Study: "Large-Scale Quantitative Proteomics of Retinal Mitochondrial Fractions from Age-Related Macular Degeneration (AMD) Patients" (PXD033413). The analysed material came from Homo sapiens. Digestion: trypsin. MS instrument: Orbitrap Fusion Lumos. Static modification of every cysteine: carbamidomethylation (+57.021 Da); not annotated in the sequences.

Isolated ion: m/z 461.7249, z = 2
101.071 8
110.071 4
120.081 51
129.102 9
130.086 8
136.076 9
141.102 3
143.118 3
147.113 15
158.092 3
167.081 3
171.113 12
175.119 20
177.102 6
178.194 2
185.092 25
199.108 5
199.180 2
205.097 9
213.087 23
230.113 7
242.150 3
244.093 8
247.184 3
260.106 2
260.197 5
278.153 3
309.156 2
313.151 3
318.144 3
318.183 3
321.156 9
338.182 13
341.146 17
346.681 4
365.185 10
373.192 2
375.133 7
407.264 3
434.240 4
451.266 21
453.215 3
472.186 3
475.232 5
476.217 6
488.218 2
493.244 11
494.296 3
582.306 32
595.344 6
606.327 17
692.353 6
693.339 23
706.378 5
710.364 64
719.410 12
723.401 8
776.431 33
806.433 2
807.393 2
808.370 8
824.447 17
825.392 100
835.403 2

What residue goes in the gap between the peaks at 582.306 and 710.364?
The gap amounts to 128.058; the matching residue is glutamine (Q) at residue mass 128.059.

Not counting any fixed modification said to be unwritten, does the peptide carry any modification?
Nope.

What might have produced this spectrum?
PDQMLYR
Reliability: secure, 99%

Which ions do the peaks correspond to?
- y6+, 825.39
- y5+, 710.36
- y4+, 582.31
- a2+, 185.09
- b2+, 213.09
- y5-NH3+, 693.34
- y3+, 451.27
- y1+, 175.12
- b3+, 341.15
- y2+, 338.18
- y2-NH3+, 321.16
- Imm-Y, 136.08
- internal DQ, 244.09
- y6-NH3+, 808.37
- Imm-Q, 101.07
- internal DQM, 375.13
- y3-NH3+, 434.24
- a3+, 313.15
- y1-NH3+, 158.09
- precursor-NH3++, 453.22
- b4+, 472.19
- internal DQML, 488.22
- internal QM, 260.11
- internal QML, 373.19

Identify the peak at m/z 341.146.
At m/z 341.146 the ion is b3+, which denotes the first 3 residues (PDQ), charge 1+.

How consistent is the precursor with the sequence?
From the calculated m/z, 461.7262, an error of -2.8 ppm follows.

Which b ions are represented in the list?
b2, b3 and b4.

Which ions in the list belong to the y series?
y1, y2, y3, y4, y5 and y6.